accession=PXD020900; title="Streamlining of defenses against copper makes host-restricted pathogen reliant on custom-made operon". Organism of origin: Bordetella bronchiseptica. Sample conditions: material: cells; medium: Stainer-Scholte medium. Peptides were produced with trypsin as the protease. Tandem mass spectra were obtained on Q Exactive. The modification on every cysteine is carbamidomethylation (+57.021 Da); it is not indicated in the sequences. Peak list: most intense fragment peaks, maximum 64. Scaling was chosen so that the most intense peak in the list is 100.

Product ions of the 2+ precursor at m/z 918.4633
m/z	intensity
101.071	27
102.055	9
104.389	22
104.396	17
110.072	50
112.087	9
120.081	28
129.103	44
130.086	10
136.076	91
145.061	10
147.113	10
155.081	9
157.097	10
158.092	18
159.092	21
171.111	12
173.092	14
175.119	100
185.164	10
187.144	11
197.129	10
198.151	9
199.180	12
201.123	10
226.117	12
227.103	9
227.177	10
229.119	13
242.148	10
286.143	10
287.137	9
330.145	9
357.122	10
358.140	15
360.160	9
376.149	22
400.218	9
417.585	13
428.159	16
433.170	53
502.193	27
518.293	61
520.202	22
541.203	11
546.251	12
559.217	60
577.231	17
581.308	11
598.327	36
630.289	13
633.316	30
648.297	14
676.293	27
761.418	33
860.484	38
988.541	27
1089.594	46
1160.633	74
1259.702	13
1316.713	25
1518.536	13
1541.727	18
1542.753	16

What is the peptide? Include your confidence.
[Gln->pyro-Glu]-QTYGSGVATQVKDTLER (high, 99%)

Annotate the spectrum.
Imm-Q at 101.071; Imm-E at 102.055; Imm-R-NH3 at 112.087; internal-GV-CO at 129.103; Imm-Y at 136.076; internal-GS at 145.061; internal-AT-H2O at 155.081; internal-GV at 157.097; y1-NH3 at 158.092; internal-VA at 171.111; internal-AT at 173.092; y1 at 175.119; y2-NH3 at 287.137; b3-H2O at 358.140; b3 at 376.149; y3-NH3 at 400.218; b4 at 433.170; b5-H2O at 502.193; y4 at 518.293; b5 at 520.202; b6-H2O at 559.217; b6 at 577.231; y5 at 633.316; a7 at 648.297; b7 at 676.293; y6 at 761.418; y7 at 860.484; y8 at 988.541; y9 at 1089.594; y10 at 1160.633; y11 at 1259.702; y12 at 1316.713

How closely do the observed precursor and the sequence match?
The calculated value is m/z 918.4603, and the resulting error is +3.2 ppm.

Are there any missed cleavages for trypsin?
Yes; the enzyme missed 1, after K12.

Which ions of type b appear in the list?
b3, b4, b5, b6 and b7.

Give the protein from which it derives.
Leucine-specific-binding protein LivK (L490_2724, A0ABR4RJF3), residues 175 to 191.